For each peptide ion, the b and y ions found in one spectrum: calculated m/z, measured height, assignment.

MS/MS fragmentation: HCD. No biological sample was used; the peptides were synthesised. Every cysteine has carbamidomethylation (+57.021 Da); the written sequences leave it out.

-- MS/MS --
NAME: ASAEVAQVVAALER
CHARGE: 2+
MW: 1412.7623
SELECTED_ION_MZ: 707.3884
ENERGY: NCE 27
1255.700 (3) (y12)
1184.663 (5) (y11)
1055.621 (28) (y10)
997.531 (3) (b11)
956.552 (100) (y9)
926.494 (4) (b10)
885.515 (49) (y8)
855.457 (6) (b9)
757.457 (40) (y7)
756.389 (16) (b8)
658.388 (60) (y6)
657.320 (12) (b7)
628.354 (4) (y12²⁺)
592.835 (4) (y11²⁺)
559.320 (36) (y5)
529.262 (13) (b6)
488.283 (19) (y4)
458.225 (25) (b5)
417.246 (14) (y3)
359.156 (35) (b4)
304.162 (13) (y2)
230.114 (4) (b3)
175.119 (14) (y1)
159.076 (4) (b2)

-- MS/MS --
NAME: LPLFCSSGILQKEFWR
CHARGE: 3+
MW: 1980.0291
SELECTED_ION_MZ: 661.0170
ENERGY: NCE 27
1657.816 (1) (y13)
1510.747 (1) (y12)
1350.716 (2) (y11)
1263.684 (2) (y10)
1216.639 (2) (b11)
1176.652 (1) (y9)
1119.631 (1) (y8)
1088.581 (3) (b10)
1006.547 (7) (y7)
975.497 (11) (b9)
934.480 (30) (y15²⁺)
903.966 (1) (b15²⁺)
893.463 (14) (y6)
885.953 (69) (y14²⁺)
862.413 (11) (b8)
829.411 (100) (y13²⁺)
810.926 (1) (b14²⁺)
805.391 (1) (b7)
765.404 (18) (y5)
755.877 (65) (y12²⁺)
737.392 (2) (b13²⁺)
718.359 (1) (b6)
675.862 (23) (y11²⁺)
637.309 (23) (y4)
632.346 (7) (y10²⁺)
631.327 (3) (b5)
588.830 (4) (y9²⁺)
560.319 (1) (y8²⁺)
508.267 (9) (y3)
503.777 (11) (y7²⁺)
471.297 (7) (b4)
447.235 (5) (y6²⁺)
383.206 (6) (y5²⁺)
361.198 (4) (y2)
324.228 (16) (b3)
211.144 (56) (b2)
175.119 (5) (y1)

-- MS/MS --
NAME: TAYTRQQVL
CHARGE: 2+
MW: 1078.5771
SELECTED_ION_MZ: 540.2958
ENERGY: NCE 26
978.537 (9) (y8)
948.490 (19) (b8)
907.500 (100) (y7)
849.421 (69) (b7)
744.436 (50) (y6)
721.363 (13) (b6)
643.389 (15) (y5)
593.304 (19) (b5)
474.749 (49) (b8²⁺)
454.253 (20) (y7²⁺)
437.203 (6) (b4)
425.214 (62) (b7²⁺)
336.155 (11) (b3)
231.170 (22) (y2)
173.092 (59) (b2)
132.102 (22) (y1)

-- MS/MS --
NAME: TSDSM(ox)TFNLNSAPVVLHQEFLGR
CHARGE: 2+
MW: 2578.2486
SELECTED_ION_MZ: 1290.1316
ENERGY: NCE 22
1580.726 (11) (b15)
1566.839 (20) (y14)
1452.796 (24) (y13)
1365.764 (24) (y12)
1294.727 (100) (y11)
1285.536 (20) (b12)
1138.578 (42) (y20²⁺)
1098.605 (19) (y9)
1021.545 (11) (y18²⁺)
1013.424 (21) (b9)
999.537 (40) (y8)
900.340 (8) (b8)
886.453 (39) (y7)
749.394 (19) (y6)
621.336 (8) (y5)
492.293 (18) (y4)
232.140 (22) (y2)
175.119 (11) (y1)

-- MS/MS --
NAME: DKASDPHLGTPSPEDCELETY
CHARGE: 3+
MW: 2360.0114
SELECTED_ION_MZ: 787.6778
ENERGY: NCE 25
1155.451 (4) (y9)
1090.476 (23) (b20²⁺)
1039.952 (78) (b19²⁺)
1022.490 (11) (b10)
975.431 (50) (b18²⁺)
922.904 (5) (y16²⁺)
918.889 (77) (b17²⁺)
864.421 (7) (b8)
854.368 (8) (b16²⁺)
774.352 (17) (b15²⁺)
751.337 (5) (b7)
716.839 (9) (b14²⁺)
603.791 (29) (b12²⁺)
525.255 (3) (y4)
517.225 (61) (b5)
511.749 (14) (b10²⁺)
461.225 (3) (b9²⁺)
432.714 (2) (b8²⁺)
412.171 (9) (y3)
402.198 (4) (b4)
315.166 (5) (b3)
283.129 (100) (y2)
244.129 (5) (b2)
182.081 (63) (y1)

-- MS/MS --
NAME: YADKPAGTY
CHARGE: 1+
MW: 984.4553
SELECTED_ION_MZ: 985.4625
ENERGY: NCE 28
822.399 (7) (y8)
804.389 (27) (b8)
751.362 (12) (y7)
703.341 (13) (b7)
646.320 (17) (b6)
636.335 (20) (y6)
575.282 (8) (b5)
508.240 (100) (y5)
478.230 (21) (b4)
411.187 (1) (y4)
350.135 (19) (b3)
340.150 (2) (y3)
235.108 (4) (b2)
182.081 (1) (y1)

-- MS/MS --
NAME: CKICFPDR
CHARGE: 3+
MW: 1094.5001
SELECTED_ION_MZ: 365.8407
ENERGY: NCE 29
807.382 (1) (y6)
694.298 (4) (y5)
562.248 (13) (b4)
534.267 (10) (y4)
402.217 (19) (b3)
387.199 (100) (y3)
290.146 (14) (y2)
289.133 (11) (b2)
281.627 (2) (b4²⁺)
194.103 (12) (y3²⁺)
175.119 (53) (y1)

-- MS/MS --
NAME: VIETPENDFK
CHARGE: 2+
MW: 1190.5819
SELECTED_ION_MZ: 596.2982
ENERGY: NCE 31
1092.521 (8) (y9)
979.437 (98) (y8)
850.394 (46) (y7)
749.346 (100) (y6)
652.294 (5) (y5)
523.251 (14) (y4)
443.250 (4) (b4)
425.701 (2) (y7²⁺)
409.208 (6) (y3)
375.177 (18) (y6²⁺)
342.202 (12) (b3)
294.181 (18) (y2)
213.160 (62) (b2)
147.113 (4) (y1)

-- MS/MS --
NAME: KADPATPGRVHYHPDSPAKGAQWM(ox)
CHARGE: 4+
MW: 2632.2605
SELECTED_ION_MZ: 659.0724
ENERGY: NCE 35
1293.670 (4) (b12)
1203.546 (9) (y11)
1106.494 (8) (y10)
1025.489 (7) (y18²⁺)
991.467 (15) (y9)
949.469 (11) (b18²⁺)
904.435 (17) (y8)
865.424 (6) (b16²⁺)
835.729 (4) (y23³⁺)
821.908 (5) (b15²⁺)
807.382 (5) (y7)
773.708 (17) (y21³⁺)
761.386 (6) (b22³⁺)
736.345 (10) (y6)
718.699 (7) (b21³⁺)
715.868 (45) (b13²⁺)
695.020 (6) (b20³⁺)
683.995 (4) (y18³⁺)
647.339 (21) (b12²⁺)
602.277 (21) (y11²⁺)
584.304 (7) (b6)
577.285 (9) (b16³⁺)
565.807 (11) (b11²⁺)
548.274 (14) (b15³⁺)
496.237 (3) (y9²⁺)
483.256 (4) (b5)
480.191 (3) (y3)
477.581 (5) (b13³⁺)
452.721 (4) (y8²⁺)
352.133 (51) (y2)
315.166 (84) (b3)
200.139 (19) (b2)
166.053 (100) (y1)

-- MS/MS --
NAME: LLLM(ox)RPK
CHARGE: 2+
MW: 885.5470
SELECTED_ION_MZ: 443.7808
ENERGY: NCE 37
773.470 (23) (y6)
660.386 (100) (y5)
547.302 (59) (y4)
400.267 (22) (y3)
387.239 (13) (y6²⁺)
340.259 (2) (b3)
330.697 (27) (y5²⁺)
274.155 (2) (y4²⁺)
244.166 (19) (y2)
227.175 (49) (b2)
147.113 (8) (y1)

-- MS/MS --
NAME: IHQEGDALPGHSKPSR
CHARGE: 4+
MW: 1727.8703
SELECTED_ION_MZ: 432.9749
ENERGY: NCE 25
864.421 (1) (b8)
768.411 (1) (y7)
751.337 (21) (b7)
711.390 (1) (y6)
680.300 (5) (b6)
611.320 (1) (y12²⁺)
582.810 (1) (y11²⁺)
574.331 (4) (y5)
565.273 (1) (b5)
539.269 (1) (y15³⁺)
525.296 (3) (y10²⁺)
508.251 (1) (b4)
493.583 (1) (y14³⁺)
489.778 (5) (y9²⁺)
487.299 (1) (y4)
433.236 (100) (y8²⁺)
432.714 (1) (b8²⁺)
388.876 (1) (y11³⁺)
384.709 (4) (y7²⁺)
379.209 (1) (b3)
376.172 (2) (b7²⁺)
359.204 (3) (y3)
356.198 (7) (y6²⁺)
350.533 (1) (y10³⁺)
340.654 (2) (b6²⁺)
326.854 (1) (y9³⁺)
289.159 (7) (y8³⁺)
287.669 (1) (y5²⁺)
283.140 (1) (b5²⁺)
262.151 (1) (y2)
254.629 (1) (b4²⁺)
251.150 (1) (b2)
237.801 (1) (y6³⁺)
180.106 (1) (y3²⁺)
175.119 (1) (y1)

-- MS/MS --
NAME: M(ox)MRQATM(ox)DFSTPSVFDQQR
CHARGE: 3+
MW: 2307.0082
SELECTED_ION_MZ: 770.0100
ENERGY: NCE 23
1426.660 (2) (y12)
1332.538 (25) (b11)
1311.633 (2) (y11)
1231.490 (8) (b10)
1164.564 (14) (y10)
1144.458 (8) (b9)
1077.532 (11) (y9)
997.390 (6) (b8)
976.485 (100) (y8)
882.363 (4) (b7)
879.432 (11) (y7)
808.349 (2) (b14²⁺)
792.400 (9) (y6)
735.328 (4) (b6)
693.331 (24) (y5)
666.773 (13) (b11²⁺)
634.280 (4) (b5)
616.249 (14) (b10²⁺)
572.733 (23) (b9²⁺)
546.263 (8) (y4)
539.270 (14) (y9²⁺)
499.199 (20) (b8²⁺)
488.746 (75) (y8²⁺)
441.685 (2) (b7²⁺)
431.236 (6) (y3)
303.178 (2) (y2)
279.083 (2) (b2)
175.119 (3) (y1)